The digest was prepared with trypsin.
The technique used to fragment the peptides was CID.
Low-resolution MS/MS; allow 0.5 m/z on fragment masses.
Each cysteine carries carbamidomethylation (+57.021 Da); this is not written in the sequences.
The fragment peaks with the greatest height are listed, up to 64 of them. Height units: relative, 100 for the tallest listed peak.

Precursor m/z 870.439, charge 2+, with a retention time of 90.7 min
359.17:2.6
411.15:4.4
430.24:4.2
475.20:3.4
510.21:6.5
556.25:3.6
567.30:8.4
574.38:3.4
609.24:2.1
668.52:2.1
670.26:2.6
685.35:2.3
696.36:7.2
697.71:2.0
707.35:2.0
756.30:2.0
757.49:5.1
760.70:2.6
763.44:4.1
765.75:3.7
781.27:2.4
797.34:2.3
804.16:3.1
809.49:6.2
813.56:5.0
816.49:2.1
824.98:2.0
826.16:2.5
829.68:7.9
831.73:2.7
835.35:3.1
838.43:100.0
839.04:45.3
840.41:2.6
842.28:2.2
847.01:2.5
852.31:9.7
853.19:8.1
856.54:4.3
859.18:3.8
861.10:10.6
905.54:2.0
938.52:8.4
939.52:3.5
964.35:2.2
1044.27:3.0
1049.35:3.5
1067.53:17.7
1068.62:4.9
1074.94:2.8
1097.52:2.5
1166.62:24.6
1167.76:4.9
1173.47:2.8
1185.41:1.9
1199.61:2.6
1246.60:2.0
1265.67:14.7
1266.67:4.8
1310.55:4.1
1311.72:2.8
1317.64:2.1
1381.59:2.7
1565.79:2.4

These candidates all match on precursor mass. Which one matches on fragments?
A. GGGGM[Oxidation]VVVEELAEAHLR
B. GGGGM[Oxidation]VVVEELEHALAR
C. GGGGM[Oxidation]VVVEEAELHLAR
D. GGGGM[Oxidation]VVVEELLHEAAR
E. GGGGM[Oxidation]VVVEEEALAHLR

GGGGM[Oxidation]VVVEELEHALAR, labeled B.

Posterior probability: 99%
Identified fragments: 359.17: y3 +LAR, 430.24: y4 +A, 567.30: y5 +H, 696.36: y6 +E, 809.49: y7 +L, 938.52: y8 +E, 1067.53: y9 +E, 1166.62: y10 +V, 1265.67: y11 +V, 813.56: y15++, 475.20: b6, 574.38: b7 +V, 1173.47: b12, 1310.55: b13 +H, 1381.59: b14 +A, 1565.79: b16 +LA, 556.25: b7-H2O, 861.10: prec-H2O++, 939.52: y8 iso1, 1068.62: y9 iso1, 1167.76: y10 iso1, 1266.67: y11 iso1, 1311.72: b13 iso1